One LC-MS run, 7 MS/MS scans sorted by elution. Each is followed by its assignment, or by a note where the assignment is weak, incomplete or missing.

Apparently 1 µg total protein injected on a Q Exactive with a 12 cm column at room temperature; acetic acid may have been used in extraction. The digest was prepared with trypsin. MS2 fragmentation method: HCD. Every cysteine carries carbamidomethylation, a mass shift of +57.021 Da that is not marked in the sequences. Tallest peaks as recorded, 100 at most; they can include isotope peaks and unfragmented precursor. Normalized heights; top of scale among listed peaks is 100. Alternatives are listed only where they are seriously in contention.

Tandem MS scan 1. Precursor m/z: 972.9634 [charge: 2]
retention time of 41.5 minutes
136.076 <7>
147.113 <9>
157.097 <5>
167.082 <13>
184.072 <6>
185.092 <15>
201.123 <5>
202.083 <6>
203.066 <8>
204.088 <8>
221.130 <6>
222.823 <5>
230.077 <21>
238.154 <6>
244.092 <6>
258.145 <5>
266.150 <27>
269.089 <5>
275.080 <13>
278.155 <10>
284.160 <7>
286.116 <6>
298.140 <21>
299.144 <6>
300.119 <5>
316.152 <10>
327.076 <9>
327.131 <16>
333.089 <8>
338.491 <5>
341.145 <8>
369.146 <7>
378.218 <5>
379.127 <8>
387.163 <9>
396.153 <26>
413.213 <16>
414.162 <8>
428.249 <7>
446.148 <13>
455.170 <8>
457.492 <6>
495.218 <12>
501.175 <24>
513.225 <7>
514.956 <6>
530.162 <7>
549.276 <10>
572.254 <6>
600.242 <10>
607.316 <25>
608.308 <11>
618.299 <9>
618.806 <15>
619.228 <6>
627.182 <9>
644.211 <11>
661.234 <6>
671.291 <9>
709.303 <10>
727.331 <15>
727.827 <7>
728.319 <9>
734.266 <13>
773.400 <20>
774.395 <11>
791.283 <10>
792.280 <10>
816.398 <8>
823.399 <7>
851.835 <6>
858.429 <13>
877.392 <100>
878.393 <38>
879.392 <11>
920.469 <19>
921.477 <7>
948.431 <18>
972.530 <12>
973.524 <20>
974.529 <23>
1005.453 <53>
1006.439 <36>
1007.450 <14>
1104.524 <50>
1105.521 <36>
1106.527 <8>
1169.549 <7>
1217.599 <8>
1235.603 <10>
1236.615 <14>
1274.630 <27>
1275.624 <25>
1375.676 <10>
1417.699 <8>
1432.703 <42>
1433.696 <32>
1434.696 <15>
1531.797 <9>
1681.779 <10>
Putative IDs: {"NDPSVGTGIVGAPACGDVMK": "firm, 99%"}
Explained peaks:
147.113,y1
157.097,int(VG)
167.082,int(PS-H2O)
185.092,int(PS)
202.083,a2
230.077,b2
258.145,int(VGT)
266.150,int(PSV-H2O)
278.155,y2
284.160,int(PSV)
300.119,int(DPS)
327.131,b3
333.089,int(CGD)
396.153,b4-H2O
414.162,b4
495.218,b5-H2O
501.175,int(PACGD)
513.225,b5
549.276,y5
671.291,b7
709.303,y6
728.319,b8
823.399,b9-H2O
858.429,y18^2
877.392,y8
878.393,y8 iso1
879.392,y8 iso2
948.431,y9
1005.453,y10
1104.524,y11
1105.521,y11 iso1
1106.527,y11 iso2
1217.599,y12
1236.615,b14
1274.630,y13
1275.624,y13 iso1
1375.676,y14
1432.703,y15
1433.696,y15 iso1
1434.696,y15 iso2

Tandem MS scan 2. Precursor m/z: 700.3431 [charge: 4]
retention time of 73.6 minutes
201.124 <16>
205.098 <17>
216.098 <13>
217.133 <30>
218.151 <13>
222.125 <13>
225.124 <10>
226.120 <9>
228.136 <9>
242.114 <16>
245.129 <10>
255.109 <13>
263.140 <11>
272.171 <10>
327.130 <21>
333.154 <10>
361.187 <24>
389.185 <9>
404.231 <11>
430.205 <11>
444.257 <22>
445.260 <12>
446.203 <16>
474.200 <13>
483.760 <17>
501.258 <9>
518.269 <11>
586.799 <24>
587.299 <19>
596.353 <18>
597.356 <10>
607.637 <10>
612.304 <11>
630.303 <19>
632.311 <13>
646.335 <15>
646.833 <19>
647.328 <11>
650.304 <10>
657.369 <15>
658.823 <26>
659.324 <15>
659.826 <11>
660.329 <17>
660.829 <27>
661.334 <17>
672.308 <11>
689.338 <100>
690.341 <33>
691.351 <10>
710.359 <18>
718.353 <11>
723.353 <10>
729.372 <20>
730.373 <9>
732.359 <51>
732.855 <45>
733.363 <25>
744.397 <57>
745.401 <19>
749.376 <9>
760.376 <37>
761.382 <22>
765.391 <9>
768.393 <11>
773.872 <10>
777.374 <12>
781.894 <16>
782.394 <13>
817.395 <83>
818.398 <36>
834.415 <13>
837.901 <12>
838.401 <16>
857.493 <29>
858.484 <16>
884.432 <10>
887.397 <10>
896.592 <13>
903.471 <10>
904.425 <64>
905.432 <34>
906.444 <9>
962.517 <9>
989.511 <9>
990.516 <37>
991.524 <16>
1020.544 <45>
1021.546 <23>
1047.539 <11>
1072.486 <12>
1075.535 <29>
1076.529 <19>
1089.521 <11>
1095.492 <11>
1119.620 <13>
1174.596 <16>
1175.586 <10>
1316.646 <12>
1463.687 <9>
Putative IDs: {"SGPFGQLFRPDNFVFGQSGAGNNWAK": "tentative, 60%", "SGPFGQIFRPDNFVFGQSGAGNNWAK": "speculative, 35%"}
Mass alone cannot separate the I and L versions.
Explained peaks, taking the likeliest candidate:
201.124,y2-NH3
216.098,int(SGA)
218.151,y2
242.114,b3
327.130,int(PDN)
333.154,int(FGQ)
361.187,a4
389.185,b4
404.231,y3
446.203,b5
474.200,int(PDNF)
518.269,y4
632.311,y5
650.304,b12-NH3^2
658.823,b12^2
659.324,b12^2 iso1
659.826,b12^2 iso2
660.329,b12^2 iso3
672.308,y6-NH3
689.338,y6
690.341,y6 iso1
723.353,b13-H2O^2
732.359,b13^2
732.855,b13^2 iso1
733.363,b13^2 iso2
760.376,y7
761.382,y7 iso1
781.894,b14^2
782.394,b14^2 iso1
817.395,y8
818.398,y8 iso1
834.415,b8
887.397,y9-NH3
904.425,y9
905.432,y9 iso1
906.444,y9 iso2
962.517,a9
990.516,b9
991.524,b9 iso1
1072.486,y11-NH3
1089.521,y11
1316.646,b12
1463.687,b13

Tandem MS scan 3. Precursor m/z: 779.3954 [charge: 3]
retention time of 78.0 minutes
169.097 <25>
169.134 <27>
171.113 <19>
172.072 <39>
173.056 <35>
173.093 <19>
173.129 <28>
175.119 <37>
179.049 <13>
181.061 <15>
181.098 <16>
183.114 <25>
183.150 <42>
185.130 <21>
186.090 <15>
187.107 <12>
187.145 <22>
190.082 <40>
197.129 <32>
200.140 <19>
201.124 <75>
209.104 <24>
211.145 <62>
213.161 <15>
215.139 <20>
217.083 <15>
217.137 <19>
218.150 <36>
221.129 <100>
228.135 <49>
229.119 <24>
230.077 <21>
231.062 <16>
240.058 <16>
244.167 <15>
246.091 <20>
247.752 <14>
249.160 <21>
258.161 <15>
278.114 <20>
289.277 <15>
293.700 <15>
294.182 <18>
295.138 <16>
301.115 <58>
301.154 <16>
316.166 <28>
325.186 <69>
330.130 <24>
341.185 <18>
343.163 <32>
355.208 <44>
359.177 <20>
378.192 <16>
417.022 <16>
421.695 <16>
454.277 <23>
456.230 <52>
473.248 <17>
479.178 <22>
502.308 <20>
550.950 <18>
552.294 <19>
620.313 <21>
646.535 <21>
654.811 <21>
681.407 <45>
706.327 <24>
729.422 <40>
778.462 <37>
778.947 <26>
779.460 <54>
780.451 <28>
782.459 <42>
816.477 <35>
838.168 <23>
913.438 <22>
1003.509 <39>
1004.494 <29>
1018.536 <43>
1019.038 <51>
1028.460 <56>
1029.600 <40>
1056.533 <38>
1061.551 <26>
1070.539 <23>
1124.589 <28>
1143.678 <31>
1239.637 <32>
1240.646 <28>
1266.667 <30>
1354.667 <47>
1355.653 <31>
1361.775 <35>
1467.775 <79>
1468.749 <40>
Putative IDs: {"DGQPLNMILDDGGDLTNLVHAK": "good, 90%"}
Explained peaks:
173.056,b2
200.140,y2-H2O
201.124,y2-NH3
218.150,y2
230.077,int(DGG)
301.115,b3
325.186,int(PLN)
343.163,int(GGDL)
355.208,y3
359.177,int(LNM)
454.277,y4
456.230,int(PLNM)
473.248,int(MILD)
620.313,y12^2
681.407,y6
782.459,y7
1018.536,y19^2
1019.038,y19^2 iso1
1124.589,y11
1239.637,y12
1240.646,y12 iso1
1354.667,y13
1467.775,y14

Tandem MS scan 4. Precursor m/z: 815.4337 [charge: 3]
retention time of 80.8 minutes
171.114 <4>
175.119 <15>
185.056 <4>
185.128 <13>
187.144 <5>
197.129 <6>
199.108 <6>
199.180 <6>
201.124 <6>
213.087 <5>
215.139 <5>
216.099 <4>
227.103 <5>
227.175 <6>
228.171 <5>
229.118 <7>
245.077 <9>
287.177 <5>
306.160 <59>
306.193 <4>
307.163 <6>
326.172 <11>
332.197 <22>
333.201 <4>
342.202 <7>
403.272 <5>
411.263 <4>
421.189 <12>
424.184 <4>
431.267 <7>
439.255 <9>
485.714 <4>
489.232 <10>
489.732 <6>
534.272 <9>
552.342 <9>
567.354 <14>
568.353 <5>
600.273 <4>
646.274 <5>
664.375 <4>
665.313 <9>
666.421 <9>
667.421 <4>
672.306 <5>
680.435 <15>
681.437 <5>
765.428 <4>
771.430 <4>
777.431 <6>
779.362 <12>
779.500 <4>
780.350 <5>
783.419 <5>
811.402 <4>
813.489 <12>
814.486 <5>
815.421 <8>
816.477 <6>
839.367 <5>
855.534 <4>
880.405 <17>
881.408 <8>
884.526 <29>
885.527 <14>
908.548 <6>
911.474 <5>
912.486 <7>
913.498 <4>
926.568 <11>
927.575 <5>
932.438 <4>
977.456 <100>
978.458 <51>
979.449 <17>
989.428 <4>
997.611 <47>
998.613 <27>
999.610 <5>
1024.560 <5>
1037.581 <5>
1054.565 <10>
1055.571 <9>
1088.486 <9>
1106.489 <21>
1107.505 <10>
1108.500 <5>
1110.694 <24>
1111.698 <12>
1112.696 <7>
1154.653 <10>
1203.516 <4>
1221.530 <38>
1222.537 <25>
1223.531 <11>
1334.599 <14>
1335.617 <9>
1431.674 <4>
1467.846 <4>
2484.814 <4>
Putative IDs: {"ALFVKPDLLLLDEPTNMLDMR": "good, 90%"}
Explained peaks:
171.114,int(PT-CO)
175.119,y1
185.128,b2
199.108,int(PT)
199.180,int(LL-CO)
201.124,int(DL-CO)
213.087,int(PD)
216.099,int(TN)
227.103,int(EP)
227.175,int(LL)
228.171,int(VK)
229.118,int(DL)
245.077,int(DE)
306.160,y2
307.163,y2 iso1
326.172,int(PDL)
332.197,b3
333.201,b3 iso1
342.202,int(DLL)
403.272,a4
421.189,y3
431.267,b4
439.255,int(PDLL)
489.232,y8^2
489.732,y8^2 iso1
534.272,y4
552.342,int(PDLLL)
665.313,y5
672.306,int(PTNMLD)
779.362,y6
880.405,y7
881.408,y7 iso1
884.526,b8
885.527,b8 iso1
977.456,y8
978.458,y8 iso1
997.611,b9
998.613,b9 iso1
999.610,b9 iso2
1088.486,y9-H2O
1106.489,y9
1110.694,b10
1111.698,b10 iso1
1112.696,b10 iso2
1203.516,y10-H2O
1221.530,y10
1222.537,y10 iso1
1223.531,y10 iso2
1334.599,y11
1467.846,b13

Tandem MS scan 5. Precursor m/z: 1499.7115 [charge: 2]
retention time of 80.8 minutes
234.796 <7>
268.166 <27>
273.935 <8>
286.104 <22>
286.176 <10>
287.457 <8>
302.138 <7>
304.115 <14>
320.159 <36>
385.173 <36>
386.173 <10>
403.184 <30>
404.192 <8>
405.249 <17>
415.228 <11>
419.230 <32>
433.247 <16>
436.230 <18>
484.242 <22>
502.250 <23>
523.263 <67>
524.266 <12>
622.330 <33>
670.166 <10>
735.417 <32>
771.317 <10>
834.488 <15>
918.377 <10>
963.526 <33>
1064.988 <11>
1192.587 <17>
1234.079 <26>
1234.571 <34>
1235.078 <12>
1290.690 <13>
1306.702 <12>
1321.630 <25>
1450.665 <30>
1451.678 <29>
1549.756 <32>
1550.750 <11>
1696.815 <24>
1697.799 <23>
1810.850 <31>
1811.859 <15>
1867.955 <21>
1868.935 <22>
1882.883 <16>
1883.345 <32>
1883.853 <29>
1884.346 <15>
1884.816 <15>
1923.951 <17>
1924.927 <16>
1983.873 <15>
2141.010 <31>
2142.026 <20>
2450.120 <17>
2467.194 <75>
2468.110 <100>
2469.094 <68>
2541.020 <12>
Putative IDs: {"ITAFVPNDGCLNFVEENDEVLVSGFGR": "good, 90%"}
Explained peaks:
268.166,b3-H2O
286.176,b3
320.159,int(TAF)
405.249,a4
415.228,b4-H2O
419.230,int(TAFV)
433.247,b4
436.230,y4
523.263,y5
524.266,y5 iso1
622.330,y6
735.417,y7
834.488,y8
963.526,y9
1192.587,y11
1234.079,y22^2
1234.571,y22^2 iso1
1235.078,y22^2 iso2
1321.630,y12
1450.665,y13
1451.678,y13 iso1
1549.756,y14
1550.750,y14 iso1
1696.815,y15
1810.850,y16
1811.859,y16 iso1
1923.951,y17
2141.010,y19
2142.026,y19 iso1
2450.120,y22-NH3

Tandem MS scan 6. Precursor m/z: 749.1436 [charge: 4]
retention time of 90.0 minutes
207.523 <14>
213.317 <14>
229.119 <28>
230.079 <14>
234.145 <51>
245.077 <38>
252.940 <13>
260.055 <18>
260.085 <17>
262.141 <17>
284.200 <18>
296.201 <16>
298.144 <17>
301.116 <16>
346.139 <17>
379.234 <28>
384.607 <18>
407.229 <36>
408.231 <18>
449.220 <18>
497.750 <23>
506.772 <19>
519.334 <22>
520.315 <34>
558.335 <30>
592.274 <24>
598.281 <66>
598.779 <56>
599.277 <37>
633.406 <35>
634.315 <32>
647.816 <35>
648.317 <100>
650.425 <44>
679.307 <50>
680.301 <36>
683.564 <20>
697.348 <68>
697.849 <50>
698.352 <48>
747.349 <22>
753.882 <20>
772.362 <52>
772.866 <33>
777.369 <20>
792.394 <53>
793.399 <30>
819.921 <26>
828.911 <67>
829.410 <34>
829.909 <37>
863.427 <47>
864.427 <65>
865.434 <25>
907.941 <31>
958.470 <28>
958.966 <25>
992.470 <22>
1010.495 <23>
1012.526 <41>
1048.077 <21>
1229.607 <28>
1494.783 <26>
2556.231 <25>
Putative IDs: {"QPVVLLLDEATSALDAESEHTVQEAISK": "good, 90%"}
Explained peaks:
234.145,y2
407.229,b4-NH3
408.231,b4-NH3 iso1
506.772,y9^2
519.334,b5-H2O
520.315,b5-NH3
633.406,b6-NH3
650.425,b6
772.362,y14^2
772.866,y14^2 iso1
828.911,y15^2
829.410,y15^2 iso1
829.909,y15^2 iso2
864.427,y16^2
907.941,y17^2
958.470,y18^2
958.966,y18^2 iso1

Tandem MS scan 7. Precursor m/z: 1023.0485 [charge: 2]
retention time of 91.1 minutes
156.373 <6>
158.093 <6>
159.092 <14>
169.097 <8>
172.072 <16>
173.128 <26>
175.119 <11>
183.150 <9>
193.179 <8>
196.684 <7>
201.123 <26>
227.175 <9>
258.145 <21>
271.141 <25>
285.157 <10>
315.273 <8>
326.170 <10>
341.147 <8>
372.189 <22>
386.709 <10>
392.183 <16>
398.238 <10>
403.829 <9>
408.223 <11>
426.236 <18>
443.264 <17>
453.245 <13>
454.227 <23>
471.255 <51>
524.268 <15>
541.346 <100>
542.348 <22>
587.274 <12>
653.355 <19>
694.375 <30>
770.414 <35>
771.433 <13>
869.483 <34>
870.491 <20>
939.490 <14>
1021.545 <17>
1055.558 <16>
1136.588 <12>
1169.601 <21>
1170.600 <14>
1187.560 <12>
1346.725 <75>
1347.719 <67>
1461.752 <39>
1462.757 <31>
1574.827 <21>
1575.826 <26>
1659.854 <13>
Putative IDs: {"SLGNVIDPLDVLDGITFEK": "firm, 99%"}
Explained peaks:
172.072,int(GN)
173.128,a2
201.123,b2
258.145,b3
271.141,int(GNV)
285.157,int(LGN)
326.170,int(IDP)
372.189,b4
443.264,a5
453.245,b5-H2O
454.227,b5-NH3
471.255,b5
524.268,y4
694.375,y6
1136.588,y10
1346.725,y12
1347.719,y12 iso1
1461.752,y13
1462.757,y13 iso1
1574.827,y14
1575.826,y14 iso1